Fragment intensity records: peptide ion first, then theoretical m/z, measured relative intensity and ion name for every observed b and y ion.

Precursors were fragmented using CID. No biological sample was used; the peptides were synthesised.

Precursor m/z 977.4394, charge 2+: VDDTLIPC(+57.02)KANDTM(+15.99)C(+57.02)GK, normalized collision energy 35
330.130:0.02 b3
364.165:0.02 y3
431.177:0.01 b4
544.261:0.12 b5
612.248:0.11 y5
649.270:0.07 y11 2+
657.345:0.09 b6
705.812:0.04 y12 2+
727.275:0.01 y6
762.354:0.01 y13 2+
812.878:0.06 y14 2+
841.318:0.03 y7
870.392:0.17 y15 2+
912.355:0.05 y8
927.905:0.01 y16 2+
1040.450:0.02 y9
1200.481:0.02 y10
1227.604:0.01 b11
1297.533:1.00 y11
1342.631:0.11 b12
1410.617:0.06 y12

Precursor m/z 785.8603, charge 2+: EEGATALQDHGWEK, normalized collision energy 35
276.155:0.06 y2
316.114:0.02 b3
387.151:0.02 b4
450.204:0.04 y7 2+
462.235:0.10 y3
488.199:0.01 b5
506.746:0.05 y8 2+
519.256:0.29 y4
526.736:0.01 b10 2+
542.265:0.11 y9 2+
555.247:0.02 b11 2+
559.236:0.07 b6
592.788:0.23 y10 2+
628.307:0.12 y11 2+
648.286:0.17 b12 2+
656.315:1.00 y5
672.320:0.11 b7
712.807:0.17 b13 2+
721.339:0.38 y13 2+
771.342:0.44 y6
800.378:0.04 b8
899.401:0.48 y7
915.405:0.11 b9
1012.485:0.57 y8
1052.464:0.15 b10
1083.522:0.49 y9
1109.486:0.07 b11
1184.569:0.38 y10
1255.607:0.02 y11
1295.565:0.12 b12
1312.628:0.06 y12
1424.608:0.18 b13

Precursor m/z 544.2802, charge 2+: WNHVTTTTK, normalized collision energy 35
248.160:0.05 y2
301.130:0.17 b2
349.208:0.05 y3
394.219:1.00 y7 2+
420.704:0.07 b7 2+
438.188:0.24 b3
450.256:0.08 y4
451.241:0.18 y8 2+
471.227:0.02 b8 2+
537.257:0.12 b4
551.304:0.25 y5
638.305:0.04 b5
650.372:0.43 y6
739.352:0.02 b6
787.431:0.86 y7
840.400:0.02 b7
901.474:0.07 y8
941.448:0.05 b8

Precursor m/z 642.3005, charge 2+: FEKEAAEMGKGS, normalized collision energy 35
277.118:0.10 b2
291.166:0.06 y3
348.188:0.14 y4
405.213:0.07 b3
440.197:0.03 y9 2+
468.710:0.01 b8 2+
479.228:0.35 y5
497.221:0.02 b9 2+
504.245:1.00 y10 2+
534.256:0.32 b4
561.268:0.33 b10 2+
568.766:0.14 y11 2+
589.779:0.38 b11 2+
605.293:0.27 b5
608.271:0.24 y6
676.330:0.23 b6
679.308:0.33 y7
750.345:0.47 y8
805.373:0.36 b7
879.388:0.54 y9
936.413:0.39 b8
993.435:0.31 b9
1007.483:0.29 y10
1121.530:0.07 b10

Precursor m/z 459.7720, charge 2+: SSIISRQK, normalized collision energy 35
147.113:0.07 y1
175.071:0.07 b2
259.656:0.03 y4 2+
275.171:0.04 y2
288.155:0.25 b3
316.198:0.19 y5 2+
372.740:0.90 y6 2+
386.719:0.02 b7 2+
401.239:0.07 b4
416.256:0.27 y7 2+
431.272:0.19 y3
488.271:0.01 b5
518.305:1.00 y4
631.389:0.99 y5
644.373:0.11 b6
744.473:0.15 y6
772.431:0.14 b7

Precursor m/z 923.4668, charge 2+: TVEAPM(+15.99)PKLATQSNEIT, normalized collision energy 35
330.166:0.01 b3
401.203:0.04 b4
563.267:0.03 y5
645.291:0.06 b6
685.853:0.02 b13 2+
691.326:0.06 y6
723.369:0.28 y13 2+
742.874:0.07 b14 2+
758.887:0.31 y14 2+
792.373:0.11 y7
807.396:0.74 b15 2+
823.409:0.17 y15 2+
863.938:1.00 b16 2+
870.439:0.03 b8
872.943:0.03 y16 2+
983.523:0.06 b9
1054.560:0.16 b10
1155.608:0.09 b11
1201.642:0.14 y11
1283.666:0.15 b12
1370.698:0.05 b13
1445.730:0.12 y13
1484.741:0.04 b14
1516.768:0.03 y14

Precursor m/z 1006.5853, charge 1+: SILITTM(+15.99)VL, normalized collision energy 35
314.207:0.02 b3
378.206:0.04 y3
427.292:0.02 b4
479.253:0.04 y4
528.339:0.02 b5
580.301:0.30 y5
629.387:0.07 b6
693.385:0.12 y6
776.422:0.27 b7
806.469:0.12 y7
875.491:1.00 b8

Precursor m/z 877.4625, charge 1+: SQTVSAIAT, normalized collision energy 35
375.224:0.01 y4
416.214:0.05 b4
462.256:0.05 y5
503.246:0.04 b5
574.283:0.13 b6
662.372:0.07 y7
687.367:0.71 b7
758.404:1.00 b8

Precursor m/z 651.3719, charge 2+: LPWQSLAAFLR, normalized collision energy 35
211.144:0.03 b2
288.203:0.02 y2
397.223:0.05 b3
435.271:0.09 y3
506.309:0.14 y4
525.282:0.08 b4
546.303:0.17 y9 2+
577.346:0.28 y5
594.830:1.00 y10 2+
612.314:0.08 b5
690.430:0.13 y6
725.398:0.03 b6
777.462:0.51 y7
796.435:0.04 b7
867.472:0.03 b8
905.520:0.30 y8
1014.541:0.02 b9
1091.600:0.25 y9
1127.625:0.01 b10
1188.652:0.02 y10

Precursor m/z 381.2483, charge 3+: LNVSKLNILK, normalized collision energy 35
147.113:0.05 y1
187.144:0.03 y3 2+
228.134:0.26 b2
244.166:0.02 y4 2+
260.197:0.03 y2
300.708:0.03 y5 2+
327.203:0.06 b3
328.211:0.02 b6 2+
364.755:0.09 y6 2+
373.281:0.02 y3
408.271:0.41 y7 2+
414.235:0.02 b4
441.774:0.02 b8 2+
457.805:1.00 y8 2+
487.324:0.06 y4
498.316:0.03 b9 2+
514.827:0.39 y9 2+
542.330:0.03 b5
600.408:0.03 y5

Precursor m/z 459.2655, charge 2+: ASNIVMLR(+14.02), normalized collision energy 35
159.076:0.02 b2
189.135:0.06 y1
273.119:0.09 b3
302.219:0.10 y2
380.231:0.15 y6 2+
386.203:0.55 b4
423.747:0.02 y7 2+
433.259:0.29 y3
485.272:0.17 b5
532.328:1.00 y4
616.312:0.06 b6
645.412:0.11 y5
729.396:0.05 b7
759.455:0.09 y6

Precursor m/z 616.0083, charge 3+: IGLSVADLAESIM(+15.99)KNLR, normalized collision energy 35
284.197:0.06 b3
339.192:0.10 y5 2+
371.229:0.04 b4
439.250:0.05 y7 2+
470.297:0.06 b5
503.771:0.02 y8 2+
539.290:0.04 y9 2+
595.832:0.07 y10 2+
653.345:0.13 y11 2+
656.361:0.04 b7
688.864:0.71 y12 2+
738.398:0.41 y13 2+
781.914:1.00 y14 2+
838.456:0.48 y15 2+
840.483:0.01 b9
866.967:0.79 y16 2+

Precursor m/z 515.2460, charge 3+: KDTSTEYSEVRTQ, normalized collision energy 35
147.076:0.02 y1
248.124:0.06 y2
252.150:0.03 y4 2+
316.672:0.03 y5 2+
345.177:0.02 b3
360.188:0.16 y6 2+
404.225:0.24 y3
413.185:0.06 b7 2+
432.209:0.02 b4
441.719:0.31 y7 2+
456.701:0.14 b8 2+
503.294:1.00 y4
506.241:0.14 y8 2+
521.222:0.03 b9 2+
533.257:0.02 b5
556.765:0.06 y9 2+
570.756:0.11 b10 2+
600.281:0.02 y10 2+
632.336:0.19 y5
648.807:0.19 b11 2+
650.804:0.01 y11 2+
662.299:0.25 b6
699.331:0.26 b12 2+
708.318:0.02 y12 2+
719.368:0.15 y6
825.362:0.14 b7
882.432:0.05 y7
912.395:0.04 b8
1041.437:0.03 b9